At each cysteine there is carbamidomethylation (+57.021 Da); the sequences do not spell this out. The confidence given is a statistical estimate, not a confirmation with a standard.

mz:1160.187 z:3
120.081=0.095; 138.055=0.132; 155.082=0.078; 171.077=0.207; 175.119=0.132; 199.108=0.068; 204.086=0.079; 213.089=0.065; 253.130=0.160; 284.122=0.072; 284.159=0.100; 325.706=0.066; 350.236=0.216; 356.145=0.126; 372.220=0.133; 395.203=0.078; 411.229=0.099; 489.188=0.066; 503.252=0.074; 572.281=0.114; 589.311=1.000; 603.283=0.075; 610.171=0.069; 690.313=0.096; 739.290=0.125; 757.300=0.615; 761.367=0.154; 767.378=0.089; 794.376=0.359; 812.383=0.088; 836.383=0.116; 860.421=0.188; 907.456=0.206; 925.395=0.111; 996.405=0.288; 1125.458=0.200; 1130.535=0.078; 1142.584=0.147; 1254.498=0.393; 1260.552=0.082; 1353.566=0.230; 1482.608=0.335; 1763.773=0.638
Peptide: VSGISMDVAVPEETGQDPALEVEQ(+0.98)CSCPPGYR, fairly confident, 90%
Modifications: deamidation on Q24 | Formula: C145H228N38O55S3 | Calculated mass: 3477.5374 Da | Share of listed intensity explained: 53% | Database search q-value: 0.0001 | Taxon: Homo sapiens | Order taken from the database: V1-D7, V8-A9, P11-D17, P18-L20, S26-C27, G30-Y31
Labelled peaks: 155.082 = internal-PG | 175.119 = y(1) | 213.089 = internal-DP | 356.145 = internal-PEE | 395.203 = y(3) | 572.281 = y(5)-NH3 | 589.311 = y(5) | 690.313 = b(7) | 836.383 = y(7) | 860.421 = b(9) | 996.405 = y(8) | 1125.458 = y(9) | 1254.498 = y(10) | 1260.552 = y(22)++ | 1353.566 = y(11) | 1482.608 = y(12) | 1763.773 = y(15)

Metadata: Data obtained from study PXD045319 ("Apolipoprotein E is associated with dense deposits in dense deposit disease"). This one is from Homo sapiens. Sample conditions: material: laser-microdissected glomeruli (FFPE kidney biopsy). The sample was digested using trypsin.